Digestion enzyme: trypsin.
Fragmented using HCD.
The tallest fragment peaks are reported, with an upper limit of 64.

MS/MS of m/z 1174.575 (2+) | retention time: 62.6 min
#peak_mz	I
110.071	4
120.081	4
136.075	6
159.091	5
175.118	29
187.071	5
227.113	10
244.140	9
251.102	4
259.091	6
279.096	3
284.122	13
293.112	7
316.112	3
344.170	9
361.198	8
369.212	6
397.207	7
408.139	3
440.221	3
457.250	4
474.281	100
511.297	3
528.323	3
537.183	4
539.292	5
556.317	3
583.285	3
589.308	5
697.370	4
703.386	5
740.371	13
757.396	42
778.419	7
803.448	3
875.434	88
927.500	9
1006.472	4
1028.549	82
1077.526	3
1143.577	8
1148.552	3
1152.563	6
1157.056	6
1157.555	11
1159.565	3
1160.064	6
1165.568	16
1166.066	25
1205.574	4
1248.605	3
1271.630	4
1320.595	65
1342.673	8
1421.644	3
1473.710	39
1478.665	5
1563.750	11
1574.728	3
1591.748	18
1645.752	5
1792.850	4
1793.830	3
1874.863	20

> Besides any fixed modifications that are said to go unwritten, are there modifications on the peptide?
No, nothing to report.

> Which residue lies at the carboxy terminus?
R, arginine.

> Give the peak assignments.
y1: 175.118
y2: 361.198
y3: 474.281
y4: 589.308
y6: 757.396
y8: 927.500
y9: 1028.549
y10: 1143.577
y11: 1271.630
y12: 1342.673
y13: 1473.710
y15: 1645.752
b2: 244.140
b5: 457.250
b6: 556.317
b7: 703.386
b9: 875.434
b10: 1006.472
b12: 1205.574
b13: 1320.595
b14: 1421.644
b15: 1478.665
b16: 1591.748
b19: 1874.863
y2-NH3: 344.170
y6-NH3: 740.371
b2-NH3: 227.113
b5-NH3: 440.221
b6-NH3: 539.292
b16-NH3: 1574.728
a6: 528.323
a16: 1563.750
precursor-H2O++: 1165.568
precursor-NH3++: 1166.066
internal-AD: 187.071
internal-PAD: 284.122
internal-TGIP: 369.212
internal-IPAD: 397.207
internal-PADIW: 583.285
imm. F: 120.081
imm. W: 159.091

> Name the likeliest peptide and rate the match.
SRGVGVFGDMAQDTGIPADIWR
Probability correct: 99%